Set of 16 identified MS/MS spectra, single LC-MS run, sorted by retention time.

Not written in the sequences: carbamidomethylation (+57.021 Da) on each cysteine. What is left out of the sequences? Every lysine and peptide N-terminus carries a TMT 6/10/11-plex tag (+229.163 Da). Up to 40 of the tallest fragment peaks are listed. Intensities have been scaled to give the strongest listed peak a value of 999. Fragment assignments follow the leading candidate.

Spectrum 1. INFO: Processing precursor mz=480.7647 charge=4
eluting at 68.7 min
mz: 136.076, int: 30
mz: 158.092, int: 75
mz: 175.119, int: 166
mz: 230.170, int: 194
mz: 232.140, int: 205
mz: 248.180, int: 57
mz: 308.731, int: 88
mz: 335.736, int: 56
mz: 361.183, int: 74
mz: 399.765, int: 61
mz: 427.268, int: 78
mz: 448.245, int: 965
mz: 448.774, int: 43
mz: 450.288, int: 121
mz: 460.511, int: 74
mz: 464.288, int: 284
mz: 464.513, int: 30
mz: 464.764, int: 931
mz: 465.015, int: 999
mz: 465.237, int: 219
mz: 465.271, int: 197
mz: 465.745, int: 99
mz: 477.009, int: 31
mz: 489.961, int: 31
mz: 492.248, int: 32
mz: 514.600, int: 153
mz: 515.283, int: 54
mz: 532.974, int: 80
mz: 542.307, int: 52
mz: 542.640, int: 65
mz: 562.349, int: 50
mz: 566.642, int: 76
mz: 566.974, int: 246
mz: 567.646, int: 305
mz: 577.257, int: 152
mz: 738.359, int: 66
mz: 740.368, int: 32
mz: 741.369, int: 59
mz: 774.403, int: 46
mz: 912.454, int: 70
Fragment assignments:
158.092 y1-NH3
175.119 y1
230.170 whole tag
232.140 y2
361.183 y3
464.764 p-CH4SO 4+
465.015 p-CH4SO 4+ 13C
515.283 y11 3+
577.257 y5
912.454 y8-NH3
Proposed sequence: M[Oxidation]KQEPVRSEEGR (0.99)

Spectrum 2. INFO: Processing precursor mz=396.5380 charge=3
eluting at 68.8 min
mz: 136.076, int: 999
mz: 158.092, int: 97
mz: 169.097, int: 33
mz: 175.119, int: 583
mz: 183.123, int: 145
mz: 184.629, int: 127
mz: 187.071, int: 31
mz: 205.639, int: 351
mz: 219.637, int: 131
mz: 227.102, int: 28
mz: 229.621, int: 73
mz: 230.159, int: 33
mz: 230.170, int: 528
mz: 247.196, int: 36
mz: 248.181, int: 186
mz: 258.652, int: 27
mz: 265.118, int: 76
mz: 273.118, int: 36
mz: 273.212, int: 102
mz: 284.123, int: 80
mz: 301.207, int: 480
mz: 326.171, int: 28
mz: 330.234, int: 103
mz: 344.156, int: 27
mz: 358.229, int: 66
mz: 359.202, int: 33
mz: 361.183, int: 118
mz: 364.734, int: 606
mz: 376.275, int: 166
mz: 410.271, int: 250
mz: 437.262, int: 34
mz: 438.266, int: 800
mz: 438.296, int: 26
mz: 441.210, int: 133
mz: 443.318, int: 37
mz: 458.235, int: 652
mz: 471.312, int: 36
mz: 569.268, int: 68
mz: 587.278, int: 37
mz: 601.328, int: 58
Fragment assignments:
136.076 Imm-Y
158.092 y1-NH3
169.097 internal PA
175.119 y1
187.071 internal AD
219.637 b2 2+
227.102 internal EP
229.621 y4 2+
230.170 whole tag
273.118 y2-NH3
273.212 a1
284.123 internal PAD
301.207 b1
344.156 y3-NH3
361.183 y3
410.271 a2
438.266 b2
441.210 y4-NH3
458.235 y4
569.268 y5-H2O
587.278 y5
601.328 b3
Proposed sequence: AHYEPADR (0.99)

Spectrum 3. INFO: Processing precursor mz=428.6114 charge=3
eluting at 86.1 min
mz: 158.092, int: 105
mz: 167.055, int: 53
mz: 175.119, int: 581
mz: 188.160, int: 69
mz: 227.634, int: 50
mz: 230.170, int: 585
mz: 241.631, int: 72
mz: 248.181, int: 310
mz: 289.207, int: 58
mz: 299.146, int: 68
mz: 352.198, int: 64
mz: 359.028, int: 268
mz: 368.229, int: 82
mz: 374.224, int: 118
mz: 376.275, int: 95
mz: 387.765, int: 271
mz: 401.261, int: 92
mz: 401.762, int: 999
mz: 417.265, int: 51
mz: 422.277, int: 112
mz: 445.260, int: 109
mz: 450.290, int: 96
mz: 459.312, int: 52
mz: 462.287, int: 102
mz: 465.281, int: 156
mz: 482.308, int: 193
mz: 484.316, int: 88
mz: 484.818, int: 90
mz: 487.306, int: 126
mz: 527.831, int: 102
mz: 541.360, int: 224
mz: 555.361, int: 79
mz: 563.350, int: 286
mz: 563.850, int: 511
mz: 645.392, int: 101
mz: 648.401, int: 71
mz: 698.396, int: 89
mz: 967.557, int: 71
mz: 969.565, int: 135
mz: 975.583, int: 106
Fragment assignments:
158.092 y1-NH3
175.119 y1
230.170 whole tag
289.207 a1
368.229 y3-NH3
374.224 b2
401.762 b4 2+
417.265 a3
445.260 b3
450.290 b5 2+
465.281 y4-NH3
482.308 y4
484.316 y7 2+
484.818 y7 2+ 13C
555.361 b7 2+
Proposed sequence: SGAKPPLR (0.99)

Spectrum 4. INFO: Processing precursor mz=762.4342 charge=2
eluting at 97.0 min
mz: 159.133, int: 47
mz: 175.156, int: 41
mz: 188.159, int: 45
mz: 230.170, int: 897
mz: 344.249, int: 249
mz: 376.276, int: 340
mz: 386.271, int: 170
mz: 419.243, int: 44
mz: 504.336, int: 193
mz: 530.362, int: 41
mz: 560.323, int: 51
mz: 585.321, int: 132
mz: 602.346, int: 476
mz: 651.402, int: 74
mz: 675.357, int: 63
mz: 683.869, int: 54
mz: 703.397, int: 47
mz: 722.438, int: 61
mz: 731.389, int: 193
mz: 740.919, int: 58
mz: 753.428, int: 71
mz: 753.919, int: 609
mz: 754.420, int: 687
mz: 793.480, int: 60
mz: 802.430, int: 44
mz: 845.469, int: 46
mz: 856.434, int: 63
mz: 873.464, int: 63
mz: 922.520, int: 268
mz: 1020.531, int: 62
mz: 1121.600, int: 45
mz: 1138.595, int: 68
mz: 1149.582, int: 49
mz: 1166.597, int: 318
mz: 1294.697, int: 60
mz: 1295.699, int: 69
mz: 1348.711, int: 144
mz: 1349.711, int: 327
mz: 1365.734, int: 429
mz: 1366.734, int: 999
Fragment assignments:
230.170 whole tag
376.276 y1
386.271 b1
504.336 y2
585.321 b3-NH3
602.346 b3
651.402 y3
703.397 a4
722.438 y4
731.389 b4
753.428 p-H2O 2+
753.919 p-NH3 2+
754.420 p-NH3 2+ 13C
793.480 y5
802.430 b5
845.469 a6
856.434 b6-NH3
873.464 b6
922.520 y6
1020.531 b7
1138.595 y8
Proposed sequence: RTDEAAFQK (0.99)

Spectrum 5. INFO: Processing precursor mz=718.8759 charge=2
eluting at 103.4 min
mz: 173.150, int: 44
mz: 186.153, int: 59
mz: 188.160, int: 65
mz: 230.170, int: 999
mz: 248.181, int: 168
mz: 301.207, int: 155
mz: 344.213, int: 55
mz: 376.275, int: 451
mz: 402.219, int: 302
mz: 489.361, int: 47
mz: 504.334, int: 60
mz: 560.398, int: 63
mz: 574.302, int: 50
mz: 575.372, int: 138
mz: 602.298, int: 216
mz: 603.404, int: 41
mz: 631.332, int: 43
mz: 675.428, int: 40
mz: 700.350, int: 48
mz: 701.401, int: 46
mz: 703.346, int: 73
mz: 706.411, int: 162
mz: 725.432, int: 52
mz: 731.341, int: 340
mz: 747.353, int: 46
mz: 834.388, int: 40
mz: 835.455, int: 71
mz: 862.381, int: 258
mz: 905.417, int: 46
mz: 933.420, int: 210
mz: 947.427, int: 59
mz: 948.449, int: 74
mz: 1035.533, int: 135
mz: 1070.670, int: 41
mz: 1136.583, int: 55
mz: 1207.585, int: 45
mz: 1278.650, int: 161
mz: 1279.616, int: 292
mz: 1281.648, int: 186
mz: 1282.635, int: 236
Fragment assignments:
230.170 whole tag
376.275 y1
402.219 b2
504.334 y2
574.302 a4
575.372 y3
602.298 b4
703.346 a5
706.411 y4
731.341 b5
834.388 a6
835.455 y5
862.381 b6
905.417 a7
933.420 b7
1035.533 y7
Proposed sequence: GDAEEMAQK (0.99)

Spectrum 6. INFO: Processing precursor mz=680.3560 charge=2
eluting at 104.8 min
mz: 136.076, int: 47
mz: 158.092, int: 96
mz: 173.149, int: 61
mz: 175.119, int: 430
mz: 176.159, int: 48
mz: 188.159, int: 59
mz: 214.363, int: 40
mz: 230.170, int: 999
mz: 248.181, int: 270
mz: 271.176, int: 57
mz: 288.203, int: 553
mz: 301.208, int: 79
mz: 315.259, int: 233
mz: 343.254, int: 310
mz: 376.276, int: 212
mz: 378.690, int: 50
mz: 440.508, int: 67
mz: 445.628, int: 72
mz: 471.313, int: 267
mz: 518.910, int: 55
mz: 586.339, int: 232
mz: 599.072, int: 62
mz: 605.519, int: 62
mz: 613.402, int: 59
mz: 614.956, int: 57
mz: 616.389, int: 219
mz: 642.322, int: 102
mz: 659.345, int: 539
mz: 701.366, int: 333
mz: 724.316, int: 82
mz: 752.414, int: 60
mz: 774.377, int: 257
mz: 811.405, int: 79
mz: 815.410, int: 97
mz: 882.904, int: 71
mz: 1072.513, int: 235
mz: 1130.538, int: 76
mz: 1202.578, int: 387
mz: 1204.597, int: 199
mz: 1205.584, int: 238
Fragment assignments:
158.092 y1-NH3
175.119 y1
230.170 whole tag
271.176 y2-NH3
288.203 y2
315.259 a1
343.254 b1
471.313 b2
586.339 b3
642.322 y5-NH3
659.345 y5
701.366 b4
774.377 y6
815.410 b5
1072.513 b7
Proposed sequence: LQDDNQELR (0.99)

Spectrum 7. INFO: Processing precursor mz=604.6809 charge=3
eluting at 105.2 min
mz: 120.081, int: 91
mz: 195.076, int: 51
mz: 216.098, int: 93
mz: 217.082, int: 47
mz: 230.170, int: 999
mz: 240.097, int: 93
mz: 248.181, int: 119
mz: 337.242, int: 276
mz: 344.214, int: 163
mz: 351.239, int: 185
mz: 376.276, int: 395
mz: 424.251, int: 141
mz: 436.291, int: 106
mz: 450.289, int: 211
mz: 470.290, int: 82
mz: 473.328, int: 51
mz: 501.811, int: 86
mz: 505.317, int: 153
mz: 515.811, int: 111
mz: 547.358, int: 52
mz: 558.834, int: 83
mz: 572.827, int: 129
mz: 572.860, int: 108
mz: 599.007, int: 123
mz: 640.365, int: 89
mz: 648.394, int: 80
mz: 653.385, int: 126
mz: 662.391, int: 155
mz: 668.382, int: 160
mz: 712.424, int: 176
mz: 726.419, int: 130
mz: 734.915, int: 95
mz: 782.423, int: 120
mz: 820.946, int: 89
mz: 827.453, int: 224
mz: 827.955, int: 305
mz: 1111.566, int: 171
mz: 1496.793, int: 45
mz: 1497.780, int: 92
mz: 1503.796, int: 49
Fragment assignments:
230.170 whole tag
344.214 b1
351.239 b2 2+
376.276 y1
450.289 b4 2+
505.317 y2
515.811 b5 2+
572.827 b6 2+
599.007 p-NH3 3+
668.382 y3
734.915 y8 2+
782.423 y4
1111.566 y7
Proposed sequence: NKPTMNYEK (0.99)

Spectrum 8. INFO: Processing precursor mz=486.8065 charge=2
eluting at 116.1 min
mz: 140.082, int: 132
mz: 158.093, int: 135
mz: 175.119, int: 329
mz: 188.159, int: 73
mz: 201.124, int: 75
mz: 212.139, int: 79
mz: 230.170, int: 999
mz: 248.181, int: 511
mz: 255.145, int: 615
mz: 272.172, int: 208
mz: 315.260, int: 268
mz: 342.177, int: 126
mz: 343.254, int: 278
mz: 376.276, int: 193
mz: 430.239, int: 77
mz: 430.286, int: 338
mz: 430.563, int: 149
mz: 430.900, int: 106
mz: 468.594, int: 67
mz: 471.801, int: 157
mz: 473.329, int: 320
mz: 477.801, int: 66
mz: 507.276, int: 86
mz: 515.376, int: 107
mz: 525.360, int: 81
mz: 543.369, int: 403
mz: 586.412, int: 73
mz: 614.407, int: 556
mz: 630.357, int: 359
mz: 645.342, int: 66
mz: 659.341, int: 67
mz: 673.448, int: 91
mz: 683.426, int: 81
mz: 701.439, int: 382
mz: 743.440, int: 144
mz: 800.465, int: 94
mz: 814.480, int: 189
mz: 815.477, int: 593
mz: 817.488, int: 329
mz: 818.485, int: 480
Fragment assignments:
158.093 y1-NH3
175.119 y1
201.124 internal SL
230.170 whole tag
255.145 y2-NH3
272.172 y2
315.260 a1
342.177 y3-NH3
343.254 b1
430.239 y4
430.286 b2
477.801 p-H2O 2+
515.376 a3
525.360 b3-H2O
543.369 b3
586.412 a4
614.407 b4
630.357 y6
673.448 a5
683.426 b5-H2O
701.439 b5
Proposed sequence: ISLASPR (0.95)

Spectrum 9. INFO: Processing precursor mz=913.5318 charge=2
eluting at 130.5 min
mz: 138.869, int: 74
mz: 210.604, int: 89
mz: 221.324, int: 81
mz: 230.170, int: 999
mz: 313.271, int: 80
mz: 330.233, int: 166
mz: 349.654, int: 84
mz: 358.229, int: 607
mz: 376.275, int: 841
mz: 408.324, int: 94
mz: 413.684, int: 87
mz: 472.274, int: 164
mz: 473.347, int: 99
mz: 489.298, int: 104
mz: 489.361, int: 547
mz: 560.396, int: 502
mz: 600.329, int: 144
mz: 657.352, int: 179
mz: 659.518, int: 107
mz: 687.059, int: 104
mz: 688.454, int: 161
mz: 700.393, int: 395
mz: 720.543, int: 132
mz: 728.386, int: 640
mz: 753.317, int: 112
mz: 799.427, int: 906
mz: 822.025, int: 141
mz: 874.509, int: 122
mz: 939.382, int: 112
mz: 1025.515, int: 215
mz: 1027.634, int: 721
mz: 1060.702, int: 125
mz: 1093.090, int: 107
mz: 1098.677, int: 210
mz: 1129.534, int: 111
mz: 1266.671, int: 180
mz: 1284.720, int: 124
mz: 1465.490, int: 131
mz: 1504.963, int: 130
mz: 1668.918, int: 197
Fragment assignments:
230.170 whole tag
330.233 a1
358.229 b1
376.275 y1
472.274 b2
489.361 y2
560.396 y3
600.329 b3
657.352 b4
688.454 y4
700.393 a5
728.386 b5
799.427 b6
1025.515 b8
1027.634 y7
1098.677 y8
1266.671 b10
Proposed sequence: QNQGAAPEIQALK (0.99)

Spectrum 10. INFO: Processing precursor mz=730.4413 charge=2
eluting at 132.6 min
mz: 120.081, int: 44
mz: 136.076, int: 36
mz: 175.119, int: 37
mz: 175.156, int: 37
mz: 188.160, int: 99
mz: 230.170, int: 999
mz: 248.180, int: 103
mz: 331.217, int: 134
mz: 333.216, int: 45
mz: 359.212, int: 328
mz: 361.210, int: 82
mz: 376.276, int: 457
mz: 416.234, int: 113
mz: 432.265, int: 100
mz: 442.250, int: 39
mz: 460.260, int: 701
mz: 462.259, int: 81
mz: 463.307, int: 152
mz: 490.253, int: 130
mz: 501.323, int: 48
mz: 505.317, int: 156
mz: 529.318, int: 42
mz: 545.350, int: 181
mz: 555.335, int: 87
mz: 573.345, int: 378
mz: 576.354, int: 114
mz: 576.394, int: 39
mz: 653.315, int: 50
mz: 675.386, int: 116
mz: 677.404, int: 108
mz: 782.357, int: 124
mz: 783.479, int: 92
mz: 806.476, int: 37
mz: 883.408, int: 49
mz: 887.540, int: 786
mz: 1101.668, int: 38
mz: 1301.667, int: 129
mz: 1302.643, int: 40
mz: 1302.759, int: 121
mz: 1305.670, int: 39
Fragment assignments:
230.170 whole tag
331.217 a1
359.212 b1
376.276 y1
432.265 a2
442.250 b2-H2O
460.260 b2
505.317 y2
545.350 a3
555.335 b3-H2O
573.345 b3
576.354 y3
677.404 y4
783.479 b5
887.540 y6
1101.668 y8
Proposed sequence: ETIPLTAEK (0.99)

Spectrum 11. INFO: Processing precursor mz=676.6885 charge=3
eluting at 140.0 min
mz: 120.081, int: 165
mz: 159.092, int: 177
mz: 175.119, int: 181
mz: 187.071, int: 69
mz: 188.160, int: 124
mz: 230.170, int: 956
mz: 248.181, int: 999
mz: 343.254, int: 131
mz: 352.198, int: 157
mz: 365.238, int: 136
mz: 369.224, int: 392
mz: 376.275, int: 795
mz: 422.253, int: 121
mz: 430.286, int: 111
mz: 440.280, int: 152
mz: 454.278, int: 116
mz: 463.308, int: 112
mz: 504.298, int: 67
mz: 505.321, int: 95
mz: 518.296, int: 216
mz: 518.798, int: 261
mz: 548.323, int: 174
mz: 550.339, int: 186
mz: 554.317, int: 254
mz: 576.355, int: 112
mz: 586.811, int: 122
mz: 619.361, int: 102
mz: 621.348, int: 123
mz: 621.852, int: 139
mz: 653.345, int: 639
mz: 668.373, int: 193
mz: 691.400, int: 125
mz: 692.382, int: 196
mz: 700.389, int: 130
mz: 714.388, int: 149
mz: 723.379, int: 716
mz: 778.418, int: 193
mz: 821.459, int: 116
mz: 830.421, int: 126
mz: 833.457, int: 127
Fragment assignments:
120.081 Imm-F
175.119 y1
230.170 whole tag
343.254 b1
352.198 y3-NH3
369.224 y3
430.286 b2
653.345 b9 2+
723.379 y7
830.421 b13 2+
Proposed sequence: LSLCFRPSDPGAEPPR (0.90)

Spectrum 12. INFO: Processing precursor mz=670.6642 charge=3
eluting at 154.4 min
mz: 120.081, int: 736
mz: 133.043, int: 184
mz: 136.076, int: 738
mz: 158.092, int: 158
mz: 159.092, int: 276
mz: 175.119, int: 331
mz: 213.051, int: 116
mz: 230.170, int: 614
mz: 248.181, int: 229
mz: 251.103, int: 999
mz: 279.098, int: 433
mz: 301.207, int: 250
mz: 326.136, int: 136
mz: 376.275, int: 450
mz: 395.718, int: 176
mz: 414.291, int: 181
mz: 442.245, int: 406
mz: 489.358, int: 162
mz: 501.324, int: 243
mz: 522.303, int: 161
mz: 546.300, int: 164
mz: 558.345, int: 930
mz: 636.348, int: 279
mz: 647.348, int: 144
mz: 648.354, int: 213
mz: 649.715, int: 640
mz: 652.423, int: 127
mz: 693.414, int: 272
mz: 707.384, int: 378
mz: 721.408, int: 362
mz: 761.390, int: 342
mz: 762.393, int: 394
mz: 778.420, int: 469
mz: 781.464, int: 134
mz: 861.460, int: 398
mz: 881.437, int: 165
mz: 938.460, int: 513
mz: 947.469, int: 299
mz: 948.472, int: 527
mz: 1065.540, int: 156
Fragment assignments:
120.081 Imm-F
133.043 Imm-C(cam)
136.076 Imm-Y
158.092 y1-NH3
175.119 y1
230.170 whole tag
301.207 b1
414.291 b2
501.324 b3
522.303 y4
558.345 b4
636.348 y5
693.414 a5
707.384 y6
721.408 b5
761.390 y7-NH3
778.420 y7
861.460 y8-CH4SO
881.437 b6
938.460 b7
Proposed sequence: ALSGYCGFM[Oxidation]AANLYAR (0.99)

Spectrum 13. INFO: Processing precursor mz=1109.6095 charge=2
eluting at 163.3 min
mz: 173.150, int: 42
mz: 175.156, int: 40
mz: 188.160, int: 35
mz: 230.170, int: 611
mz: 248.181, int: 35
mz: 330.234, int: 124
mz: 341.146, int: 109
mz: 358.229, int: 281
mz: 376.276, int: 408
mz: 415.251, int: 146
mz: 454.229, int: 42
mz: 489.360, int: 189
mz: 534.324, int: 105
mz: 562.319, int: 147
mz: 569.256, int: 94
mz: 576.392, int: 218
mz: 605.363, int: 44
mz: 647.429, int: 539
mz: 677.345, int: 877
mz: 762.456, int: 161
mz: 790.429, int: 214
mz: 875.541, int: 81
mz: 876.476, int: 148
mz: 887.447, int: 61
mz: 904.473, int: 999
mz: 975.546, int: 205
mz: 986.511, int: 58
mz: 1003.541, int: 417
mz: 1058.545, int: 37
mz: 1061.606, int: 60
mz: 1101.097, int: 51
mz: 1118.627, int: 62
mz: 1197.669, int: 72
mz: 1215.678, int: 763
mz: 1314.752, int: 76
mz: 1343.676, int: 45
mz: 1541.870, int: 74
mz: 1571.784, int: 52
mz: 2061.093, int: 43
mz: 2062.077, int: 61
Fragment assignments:
230.170 whole tag
330.234 a1
341.146 internal PGGE
358.229 b1
376.276 y1
415.251 b2
454.229 internal PGGEI
489.360 y2
534.324 a3
562.319 b3
569.256 internal PGGEID
576.392 y3
647.429 y4
677.345 b4
762.456 y5
790.429 b5
875.541 y6
876.476 a6
887.447 b6-NH3
904.473 b6
975.546 a7
986.511 b7-NH3
1003.541 b7
1061.606 y8
1101.097 p-NH3 2+
1118.627 y9
1197.669 y10-H2O
1215.678 y10
1314.752 y11
1343.676 b11
1541.870 y13
1571.784 b13
Proposed sequence: QGFDLNVPGGEIDASLK (0.99)

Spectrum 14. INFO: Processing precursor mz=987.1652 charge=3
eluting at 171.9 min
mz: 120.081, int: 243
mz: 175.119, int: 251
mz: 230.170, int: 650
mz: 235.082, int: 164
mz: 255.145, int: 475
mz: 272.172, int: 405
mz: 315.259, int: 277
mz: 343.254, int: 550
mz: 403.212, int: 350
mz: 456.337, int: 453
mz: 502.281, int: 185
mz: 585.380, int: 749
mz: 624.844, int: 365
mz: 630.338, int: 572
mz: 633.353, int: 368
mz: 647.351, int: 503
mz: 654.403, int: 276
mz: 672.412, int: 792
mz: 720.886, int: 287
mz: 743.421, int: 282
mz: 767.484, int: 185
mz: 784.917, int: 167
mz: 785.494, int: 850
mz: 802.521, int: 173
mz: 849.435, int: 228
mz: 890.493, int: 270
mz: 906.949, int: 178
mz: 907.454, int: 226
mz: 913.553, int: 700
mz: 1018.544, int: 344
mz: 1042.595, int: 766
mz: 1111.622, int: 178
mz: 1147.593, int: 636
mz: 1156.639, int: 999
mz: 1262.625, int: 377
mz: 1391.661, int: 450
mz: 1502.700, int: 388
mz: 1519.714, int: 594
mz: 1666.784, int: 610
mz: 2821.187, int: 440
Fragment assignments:
120.081 Imm-F
175.119 y1
230.170 whole tag
255.145 y2-NH3
272.172 y2
315.259 a1
343.254 b1
403.212 y3
456.337 b2
502.281 y4
585.380 b3
630.338 y6
647.351 b9 2+
654.403 b4-H2O
672.412 b4
720.886 b10 2+
743.421 y7
767.484 b5-H2O
784.917 b11 2+
785.494 b5
849.435 b12 2+
890.493 y8
906.949 b13 2+
907.454 b13 2+ 13C
913.553 b6
1018.544 y9
1042.595 b7
1147.593 y10
1156.639 b8
1262.625 y11
1391.661 y12
1502.700 y13-NH3
1519.714 y13
1666.784 y14
Proposed sequence: LLESLQENHFQEDEQFLGAVMPR (0.99)

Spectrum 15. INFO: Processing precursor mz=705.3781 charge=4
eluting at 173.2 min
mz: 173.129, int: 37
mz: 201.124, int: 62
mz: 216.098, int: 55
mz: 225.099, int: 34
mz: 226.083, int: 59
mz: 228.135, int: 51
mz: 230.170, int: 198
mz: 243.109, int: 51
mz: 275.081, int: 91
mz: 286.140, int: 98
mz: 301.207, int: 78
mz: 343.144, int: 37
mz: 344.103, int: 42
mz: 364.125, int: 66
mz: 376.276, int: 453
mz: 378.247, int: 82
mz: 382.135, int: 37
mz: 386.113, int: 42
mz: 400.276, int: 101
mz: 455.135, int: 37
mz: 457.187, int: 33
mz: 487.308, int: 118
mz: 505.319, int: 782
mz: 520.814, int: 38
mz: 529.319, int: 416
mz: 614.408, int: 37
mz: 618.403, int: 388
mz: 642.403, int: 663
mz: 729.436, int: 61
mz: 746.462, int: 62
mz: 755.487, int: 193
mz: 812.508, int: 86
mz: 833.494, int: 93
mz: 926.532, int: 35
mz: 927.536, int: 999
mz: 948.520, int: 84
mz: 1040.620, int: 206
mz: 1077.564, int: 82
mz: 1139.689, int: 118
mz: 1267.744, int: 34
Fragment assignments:
173.129 internal SL-CO
201.124 internal SL
216.098 internal SQ
228.135 internal VQ
230.170 whole tag
243.109 internal QN
275.081 internal NC
286.140 internal LGD
301.207 b1
376.276 y1
400.276 b2
487.308 y2-H2O
505.319 y2
529.319 b3
614.408 a4
618.403 y3
642.403 b4
729.436 y4-NH3
746.462 y4
755.487 b5
812.508 b6
833.494 y5
927.536 b7
948.520 y6
1040.620 b8
1077.564 y7
1139.689 b9
1267.744 b10
Proposed sequence: AVELLGDIVQNCSLEDSQIEK (0.99)

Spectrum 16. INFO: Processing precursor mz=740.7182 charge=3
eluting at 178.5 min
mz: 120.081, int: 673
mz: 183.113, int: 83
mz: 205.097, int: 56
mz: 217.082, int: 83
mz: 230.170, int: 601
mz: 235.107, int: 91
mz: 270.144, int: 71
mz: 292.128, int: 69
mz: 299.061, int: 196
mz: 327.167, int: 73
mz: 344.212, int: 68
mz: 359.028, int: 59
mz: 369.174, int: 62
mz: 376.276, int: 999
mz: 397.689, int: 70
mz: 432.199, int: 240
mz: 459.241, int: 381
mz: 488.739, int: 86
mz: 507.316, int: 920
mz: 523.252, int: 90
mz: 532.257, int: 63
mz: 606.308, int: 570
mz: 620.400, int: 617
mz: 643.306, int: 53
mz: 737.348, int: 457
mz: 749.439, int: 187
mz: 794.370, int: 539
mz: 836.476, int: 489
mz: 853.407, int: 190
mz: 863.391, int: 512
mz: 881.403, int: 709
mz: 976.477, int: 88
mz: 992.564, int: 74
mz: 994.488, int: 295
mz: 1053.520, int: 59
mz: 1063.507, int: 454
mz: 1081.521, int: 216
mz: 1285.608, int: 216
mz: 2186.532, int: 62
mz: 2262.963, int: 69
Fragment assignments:
120.081 Imm-F
205.097 internal FG
217.082 internal SE
230.170 whole tag
235.107 internal SF
292.128 internal SFG
344.212 b1
376.276 y1
459.241 b2
507.316 y2
606.308 b3
620.400 y3
737.348 b4
749.439 y4
794.370 b5
836.476 y5
853.407 a6
863.391 b6-H2O
881.403 b6
976.477 b7-H2O
992.564 y7
994.488 b7
1053.520 a8
1063.507 b8-H2O
1081.521 b8
1285.608 b10
Proposed sequence: NDFMGSLSFGVSELMK (0.99)

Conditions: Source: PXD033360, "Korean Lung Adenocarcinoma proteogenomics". Organism(s): Homo sapiens. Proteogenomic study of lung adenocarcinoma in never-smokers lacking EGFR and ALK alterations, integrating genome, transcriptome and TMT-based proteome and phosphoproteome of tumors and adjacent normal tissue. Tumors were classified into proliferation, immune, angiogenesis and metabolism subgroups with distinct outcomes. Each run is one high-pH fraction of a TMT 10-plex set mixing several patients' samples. Sample conditions: material: lung tissue; clinical group: never-smoker lung adenocarcinoma without EGFR or ALK alteration; extract: tryptic peptides, high-pH reversed-phase fraction, global proteome; fraction: 13. Proteolysis: trypsin. Instrument: Q Exactive (fragmentation by HCD).